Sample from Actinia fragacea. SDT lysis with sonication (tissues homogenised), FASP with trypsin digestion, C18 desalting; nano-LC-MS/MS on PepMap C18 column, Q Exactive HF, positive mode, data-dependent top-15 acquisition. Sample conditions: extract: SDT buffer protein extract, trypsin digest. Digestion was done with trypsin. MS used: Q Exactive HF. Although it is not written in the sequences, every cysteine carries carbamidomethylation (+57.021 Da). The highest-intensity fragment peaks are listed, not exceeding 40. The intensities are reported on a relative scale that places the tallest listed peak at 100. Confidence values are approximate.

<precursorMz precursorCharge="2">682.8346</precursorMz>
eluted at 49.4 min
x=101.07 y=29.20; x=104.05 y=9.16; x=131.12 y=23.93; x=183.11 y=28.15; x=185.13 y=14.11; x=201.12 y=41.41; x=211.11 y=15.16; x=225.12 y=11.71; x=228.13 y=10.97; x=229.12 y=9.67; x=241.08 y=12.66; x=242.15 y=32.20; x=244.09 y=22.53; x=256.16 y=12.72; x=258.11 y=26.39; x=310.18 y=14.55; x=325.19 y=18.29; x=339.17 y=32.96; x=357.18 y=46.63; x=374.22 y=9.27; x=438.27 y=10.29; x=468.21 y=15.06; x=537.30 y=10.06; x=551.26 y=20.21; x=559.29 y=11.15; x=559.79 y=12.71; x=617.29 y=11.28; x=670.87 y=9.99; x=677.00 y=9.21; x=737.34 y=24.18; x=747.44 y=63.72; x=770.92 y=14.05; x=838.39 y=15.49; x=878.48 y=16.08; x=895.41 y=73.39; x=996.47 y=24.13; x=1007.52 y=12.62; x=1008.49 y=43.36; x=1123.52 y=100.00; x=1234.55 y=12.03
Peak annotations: 551.26 -> y5; 737.34 -> y6 +W; 838.39 -> y7 +T; 895.41 -> y8 +G; 1008.49 -> y9 +L; 1123.52 -> y10 +D; 242.15 -> b2 +IQ; 357.18 -> b3 +D; 1234.55 -> y11-NH3; 617.29 -> y11-H2O++; 225.12 -> b2-NH3; 339.17 -> b3-H2O; 201.12 -> internal-DL-CO; 229.12 -> internal-DL; 244.09 -> internal-QD; 101.07 -> immonium Q; 104.05 -> immonium M
Top hit: IQDLGTWSMTGR (0.99)
Modifications: none
Elemental formula: C58H93N17O19S
Mass error: -0.6 ppm
Intensity explained: 58%
Bonds covered: 6 of 11
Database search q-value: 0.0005
Source protein: Endothelin-converting enzyme 1-like (LOC116294768, A0A6P8HST7)
Location: 161-172
Observed mass: 1363.655 Da
Peptide ends: one end was not made by the enzyme
Stretches of unproven order: I1-Q2, S8-R12